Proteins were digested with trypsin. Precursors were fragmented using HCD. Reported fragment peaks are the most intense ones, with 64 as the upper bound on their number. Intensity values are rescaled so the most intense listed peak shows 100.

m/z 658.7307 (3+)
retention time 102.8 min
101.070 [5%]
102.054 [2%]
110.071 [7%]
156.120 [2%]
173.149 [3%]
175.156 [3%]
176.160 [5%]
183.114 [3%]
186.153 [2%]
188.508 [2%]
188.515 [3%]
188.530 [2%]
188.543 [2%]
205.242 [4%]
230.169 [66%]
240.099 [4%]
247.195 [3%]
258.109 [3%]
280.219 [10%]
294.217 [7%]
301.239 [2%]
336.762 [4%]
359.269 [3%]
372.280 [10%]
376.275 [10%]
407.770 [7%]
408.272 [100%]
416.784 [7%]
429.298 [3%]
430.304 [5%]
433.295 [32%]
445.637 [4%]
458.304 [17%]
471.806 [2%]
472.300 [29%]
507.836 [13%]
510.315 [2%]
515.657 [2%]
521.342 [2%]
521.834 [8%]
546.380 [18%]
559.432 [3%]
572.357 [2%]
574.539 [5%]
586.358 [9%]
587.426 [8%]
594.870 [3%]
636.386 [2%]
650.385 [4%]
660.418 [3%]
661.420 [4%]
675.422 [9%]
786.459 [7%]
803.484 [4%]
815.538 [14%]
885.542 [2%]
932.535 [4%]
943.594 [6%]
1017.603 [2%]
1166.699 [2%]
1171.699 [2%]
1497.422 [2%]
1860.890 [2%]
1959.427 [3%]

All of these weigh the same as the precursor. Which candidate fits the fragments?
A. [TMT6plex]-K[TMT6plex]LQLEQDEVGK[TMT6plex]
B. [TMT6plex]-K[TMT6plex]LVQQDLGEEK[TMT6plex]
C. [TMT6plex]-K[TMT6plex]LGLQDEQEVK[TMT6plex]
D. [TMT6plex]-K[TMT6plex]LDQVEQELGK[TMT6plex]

It is D, [TMT6plex]-K[TMT6plex]LDQVEQELGK[TMT6plex].

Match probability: 0.99
Peak identities: 101.070 is imm Q, 102.054 is imm E, 230.169 is intact tag, 240.099 is internal EQ-H2O, 258.109 is internal EQ, 294.217 is b1(2+), 376.275 is y1, 408.272 is b3(2+), 433.295 is y2, 472.300 is b4(2+), 521.834 is b5(2+), 546.380 is y3, 559.432 is a1, 586.358 is b6(2+), 587.426 is b1, 650.385 is b7(2+), 675.422 is y4, 786.459 is y5-NH3, 803.484 is y5, 815.538 is b3, 943.594 is b4, 1171.699 is b6